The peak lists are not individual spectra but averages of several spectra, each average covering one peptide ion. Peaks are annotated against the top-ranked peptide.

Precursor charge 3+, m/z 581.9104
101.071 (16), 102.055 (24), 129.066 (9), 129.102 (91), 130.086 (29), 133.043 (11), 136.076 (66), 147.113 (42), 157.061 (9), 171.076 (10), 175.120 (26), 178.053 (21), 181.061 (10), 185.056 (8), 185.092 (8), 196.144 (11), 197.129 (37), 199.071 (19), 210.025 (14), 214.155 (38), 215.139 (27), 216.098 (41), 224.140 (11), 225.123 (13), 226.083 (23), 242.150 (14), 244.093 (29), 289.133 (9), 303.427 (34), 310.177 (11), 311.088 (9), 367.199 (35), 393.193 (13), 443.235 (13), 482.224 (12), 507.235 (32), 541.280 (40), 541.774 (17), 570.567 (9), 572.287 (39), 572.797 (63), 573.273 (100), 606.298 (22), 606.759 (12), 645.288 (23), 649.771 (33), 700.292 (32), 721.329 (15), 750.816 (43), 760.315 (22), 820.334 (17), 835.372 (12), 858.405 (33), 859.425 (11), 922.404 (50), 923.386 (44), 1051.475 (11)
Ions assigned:
m/z 147.113: y1+ +K
m/z 310.177: y2+ +Y
m/z 367.199: y3+ +G
m/z 482.224: y4+ +D
m/z 645.288: y5+ +Y
m/z 760.315: y6+ +D
m/z 923.386: y7+ +Y
m/z 1051.475: y8+ +K
m/z 649.771: y10++ +SC(cam)
m/z 700.292: y11++ +T
m/z 750.816: y12++ +T
m/z 244.093: b2+ +NE
m/z 129.102: y1-H2O+
m/z 130.086: y1-NH3+
m/z 226.083: b2-H2O+
m/z 216.098: a2+
m/z 102.055: E immonium
m/z 133.043: C(cam) immonium
m/z 136.076: Y immonium
First choice: NETTSC(cam)KYDYDGYK
Match confidence: 99%
Alternative assignments: nothing close
PTMs: carbamidomethylation on C6; Formula: C74H106N18O29S; Share of listed intensity explained: 42%; Backbone bonds with an ion: 11 of 13; From protein: Metal-binding protein ZinT (zinT, P76344); Protein positions: 121-134; Residues whose order the peaks leave open: N1-E2, S5-C6

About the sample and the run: Organism(s): Escherichia coli. The spectra were recorded with HCD fragmentation.